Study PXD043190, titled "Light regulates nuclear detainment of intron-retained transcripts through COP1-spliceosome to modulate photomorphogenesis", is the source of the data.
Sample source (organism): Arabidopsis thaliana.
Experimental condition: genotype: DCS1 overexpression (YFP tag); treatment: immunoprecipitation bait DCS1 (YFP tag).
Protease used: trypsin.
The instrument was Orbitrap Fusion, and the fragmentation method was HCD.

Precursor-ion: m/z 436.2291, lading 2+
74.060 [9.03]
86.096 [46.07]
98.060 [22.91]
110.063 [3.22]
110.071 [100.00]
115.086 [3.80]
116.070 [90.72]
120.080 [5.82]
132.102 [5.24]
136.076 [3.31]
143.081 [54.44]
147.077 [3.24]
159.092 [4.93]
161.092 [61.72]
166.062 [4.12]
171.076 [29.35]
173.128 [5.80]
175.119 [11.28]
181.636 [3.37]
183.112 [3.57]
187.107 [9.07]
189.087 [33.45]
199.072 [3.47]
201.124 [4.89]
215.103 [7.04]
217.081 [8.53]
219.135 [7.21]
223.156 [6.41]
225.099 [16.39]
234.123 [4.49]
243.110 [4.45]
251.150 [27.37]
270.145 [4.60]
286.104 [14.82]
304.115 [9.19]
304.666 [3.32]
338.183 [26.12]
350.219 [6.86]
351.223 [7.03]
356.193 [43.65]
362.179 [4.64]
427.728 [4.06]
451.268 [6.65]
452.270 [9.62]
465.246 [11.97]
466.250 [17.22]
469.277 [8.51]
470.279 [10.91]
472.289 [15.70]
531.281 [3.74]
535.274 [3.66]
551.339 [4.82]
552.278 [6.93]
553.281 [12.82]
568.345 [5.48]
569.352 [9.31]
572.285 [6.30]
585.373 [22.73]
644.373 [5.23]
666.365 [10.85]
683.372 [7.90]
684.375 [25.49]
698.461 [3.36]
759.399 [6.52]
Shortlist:
  STDVLHSL - firm, 99%
Mods: none
Intensity explained: 55%
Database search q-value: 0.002
Measured neutral mass: 870.444 Da
Termini: one end was not made by the enzyme
Order taken from the database: S1-T2
Assignments:
74.060 [9.03] T immonium
86.096 [46.07] L/I immonium
98.060 [22.91] unassigned
110.063 [3.22] unassigned
110.071 [100.00] H immonium
115.086 [3.80] unassigned
116.070 [90.72] unassigned
120.080 [5.82] unassigned
132.102 [5.24] y1
136.076 [3.31] unassigned
143.081 [54.44] unassigned
147.077 [3.24] unassigned
159.092 [4.93] unassigned
161.092 [61.72] a2
166.062 [4.12] unassigned
171.076 [29.35] b2-H2O
173.128 [5.80] unassigned
175.119 [11.28] unassigned
181.636 [3.37] unassigned
183.112 [3.57] unassigned
187.107 [9.07] internal-DV-CO
189.087 [33.45] b2
199.072 [3.47] internal-TD-H2O
201.124 [4.89] y2-H2O
215.103 [7.04] internal-DV
217.081 [8.53] internal-TD
219.135 [7.21] y2
223.156 [6.41] internal-LH-CO
225.099 [16.39] internal-HS
234.123 [4.49] unassigned
243.110 [4.45] unassigned
251.150 [27.37] internal-LH
270.145 [4.60] unassigned
286.104 [14.82] b3-H2O
304.115 [9.19] b3
304.666 [3.32] unassigned
338.183 [26.12] y3-H2O
350.219 [6.86] internal-VLH
351.223 [7.03] unassigned
356.193 [43.65] y3
362.179 [4.64] unassigned
427.728 [4.06] unassigned
451.268 [6.65] y4-H2O
452.270 [9.62] unassigned
465.246 [11.97] internal-DVLH
466.250 [17.22] unassigned
469.277 [8.51] y4
470.279 [10.91] unassigned
472.289 [15.70] unassigned
531.281 [3.74] unassigned
535.274 [3.66] unassigned
551.339 [4.82] unassigned
552.278 [6.93] unassigned
553.281 [12.82] unassigned
568.345 [5.48] y5
569.352 [9.31] unassigned
572.285 [6.30] unassigned
585.373 [22.73] unassigned
644.373 [5.23] unassigned
666.365 [10.85] unassigned
683.372 [7.90] y6
684.375 [25.49] unassigned
698.461 [3.36] unassigned
759.399 [6.52] unassigned